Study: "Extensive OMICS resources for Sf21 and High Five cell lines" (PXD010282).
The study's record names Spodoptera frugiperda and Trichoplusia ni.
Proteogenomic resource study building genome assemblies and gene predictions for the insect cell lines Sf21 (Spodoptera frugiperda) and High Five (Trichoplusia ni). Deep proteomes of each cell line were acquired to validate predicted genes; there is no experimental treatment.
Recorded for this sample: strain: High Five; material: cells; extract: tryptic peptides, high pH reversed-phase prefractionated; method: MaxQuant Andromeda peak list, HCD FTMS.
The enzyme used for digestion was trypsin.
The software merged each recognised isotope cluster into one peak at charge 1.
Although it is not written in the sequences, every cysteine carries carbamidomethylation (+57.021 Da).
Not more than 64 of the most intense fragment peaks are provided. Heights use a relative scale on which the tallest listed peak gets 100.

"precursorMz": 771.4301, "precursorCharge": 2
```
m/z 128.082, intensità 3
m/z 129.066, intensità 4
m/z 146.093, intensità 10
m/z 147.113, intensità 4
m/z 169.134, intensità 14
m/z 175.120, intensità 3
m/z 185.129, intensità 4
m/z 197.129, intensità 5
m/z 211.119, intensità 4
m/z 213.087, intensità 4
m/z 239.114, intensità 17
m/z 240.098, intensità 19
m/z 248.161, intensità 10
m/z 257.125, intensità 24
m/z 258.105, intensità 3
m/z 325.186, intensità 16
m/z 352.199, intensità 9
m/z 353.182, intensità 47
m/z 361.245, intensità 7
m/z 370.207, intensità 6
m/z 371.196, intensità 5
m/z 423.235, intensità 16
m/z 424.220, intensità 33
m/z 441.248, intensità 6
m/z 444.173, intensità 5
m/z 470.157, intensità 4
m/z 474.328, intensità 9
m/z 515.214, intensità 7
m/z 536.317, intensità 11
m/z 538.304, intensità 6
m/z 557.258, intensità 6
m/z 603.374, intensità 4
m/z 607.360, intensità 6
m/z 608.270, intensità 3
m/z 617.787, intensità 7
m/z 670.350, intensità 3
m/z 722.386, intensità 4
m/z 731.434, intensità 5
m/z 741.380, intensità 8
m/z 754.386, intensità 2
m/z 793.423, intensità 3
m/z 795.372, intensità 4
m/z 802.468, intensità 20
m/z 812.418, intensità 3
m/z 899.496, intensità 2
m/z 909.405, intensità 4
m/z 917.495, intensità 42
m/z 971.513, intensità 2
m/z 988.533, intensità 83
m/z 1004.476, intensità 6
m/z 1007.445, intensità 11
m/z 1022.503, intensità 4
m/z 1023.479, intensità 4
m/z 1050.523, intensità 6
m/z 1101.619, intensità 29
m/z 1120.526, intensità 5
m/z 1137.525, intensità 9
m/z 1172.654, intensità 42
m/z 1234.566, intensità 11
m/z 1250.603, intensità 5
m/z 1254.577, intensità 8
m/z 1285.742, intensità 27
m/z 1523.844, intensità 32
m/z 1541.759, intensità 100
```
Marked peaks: y1 at 147.113 | IA internal at 185.129 | b2-H2O at 239.114 | b2-NH3 at 240.098 | y2 at 248.161 | b2 at 257.125 | b3-H2O at 352.199 | b3-NH3 at 353.182 | y3 at 361.245 | b3 at 370.207 | QEL internal at 371.196 | b4-H2O at 423.235 | b4-NH3 at 424.220 | b4 at 441.248 | N[Deamidated]AQE internal at 444.173 | y4 at 474.328 | b5-H2O at 536.317 | y5 at 603.374 | b6-H2O at 607.360 | b7-H2O at 722.386 | y6 at 731.434 | b8-H2O at 793.423 | y7 at 802.468 | y8-H2O at 899.496 | y8 at 917.495 | y9-NH3 at 971.513 | y9 at 988.533 | b10-H2O at 1050.523 | y10 at 1101.619 | y11 at 1172.654 | y12 at 1285.742
Best hit: QQIAIAN[Deamidated]AQELLTK [very strong]
PTMs: deamidation on N7
Elemental formula: C67H116N18O23
Monoisotopic mass: 1540.8461 Da
Explained intensity: 62%
Bonds covered: 12 of 13
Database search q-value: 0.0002
Order not shown by the fragments: none